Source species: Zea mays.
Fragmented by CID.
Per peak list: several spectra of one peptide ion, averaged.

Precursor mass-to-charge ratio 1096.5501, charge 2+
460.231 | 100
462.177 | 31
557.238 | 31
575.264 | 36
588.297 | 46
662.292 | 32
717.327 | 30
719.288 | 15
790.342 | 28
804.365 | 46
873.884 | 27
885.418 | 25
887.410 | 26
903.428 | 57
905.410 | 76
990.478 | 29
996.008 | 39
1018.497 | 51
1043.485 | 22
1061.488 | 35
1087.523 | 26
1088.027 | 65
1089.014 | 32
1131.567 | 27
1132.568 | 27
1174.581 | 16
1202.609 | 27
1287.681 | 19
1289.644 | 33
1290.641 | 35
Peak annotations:
  460.23 y4+
  905.41 y8+
  1088.03 parent-NH3++
  903.43 b9+
  1018.50 y9+
  588.30 y5+
  804.37 y7+
  575.26 b6+
  1290.64 y12+ M+1
  1061.49 b11+
  1289.64 y12+
  662.29 b7+
  462.18 b5+
  557.24 b6-H2O+
  717.33 y6+
  990.48 b10+
  790.34 b8+
  1202.61 y11+
  1132.57 y10+ M+1
  1131.57 y10+
  1087.52 parent-H2O++
  887.41 y8-H2O+
  885.42 b9-H2O+
  1043.49 b11-H2O+
  1287.68 b13+
  1174.58 b12+
Candidates:
  SDTGTISQLSALLTSEQPESK (99%)
Mods: none | Calculated mass: 2191.0856 Da | Order not fixed by the main ion series: S1-T5, P18-K21